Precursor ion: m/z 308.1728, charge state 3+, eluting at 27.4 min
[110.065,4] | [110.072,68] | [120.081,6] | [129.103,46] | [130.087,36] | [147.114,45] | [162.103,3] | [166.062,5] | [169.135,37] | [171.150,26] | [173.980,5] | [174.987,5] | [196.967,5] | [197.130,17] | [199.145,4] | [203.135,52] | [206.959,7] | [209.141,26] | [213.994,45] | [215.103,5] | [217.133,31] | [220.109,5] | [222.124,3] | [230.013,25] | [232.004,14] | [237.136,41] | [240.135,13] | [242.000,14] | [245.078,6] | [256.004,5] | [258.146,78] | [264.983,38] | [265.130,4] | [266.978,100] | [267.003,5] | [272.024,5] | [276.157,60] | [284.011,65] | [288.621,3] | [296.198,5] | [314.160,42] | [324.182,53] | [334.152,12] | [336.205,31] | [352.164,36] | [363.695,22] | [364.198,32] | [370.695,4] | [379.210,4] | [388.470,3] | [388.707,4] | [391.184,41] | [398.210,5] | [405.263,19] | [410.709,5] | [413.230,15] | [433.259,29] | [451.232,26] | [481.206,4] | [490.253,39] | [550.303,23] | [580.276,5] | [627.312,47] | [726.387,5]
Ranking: {"PVVHVDEK": "high"}
PTMs: none | Theoretical neutral mass: 921.4920 Da | Precursor mass error: +5.0 ppm | Intensity explained: 64% | Backbone bonds with an ion: 7 of 7 | Protein match: Nuclear pore membrane glycoprotein 210 (NUP210, Q8TEM1) | Protein positions: 1330-1337 | Species: Homo sapiens | Observed mass: 921.497 Da
Explained peaks:
110.072  immonium H
129.103  y1-H2O
130.087  y1-NH3
147.114  y1
169.135  a2
171.150  int(VV-CO)
197.130  b2
199.145  int(VV)
209.141  int(VH-CO)
215.103  int(VD)
217.133  b4 2+
237.136  int(VH)
245.078  int(DE)
258.146  y2-H2O
276.157  y2
296.198  b3
314.160  y5 2+
324.182  b6 2+
336.205  int(VVH)
352.164  int(HVD)
363.695  y6 2+
388.707  b7 2+
391.184  y3
405.263  a4
413.230  y7 2+
433.259  b4
451.232  int(VHVD)
481.206  int(HVDE)
490.253  y4
627.312  y5
726.387  y6

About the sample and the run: Organism(s): Homo sapiens. Fragmentation mode: HCD.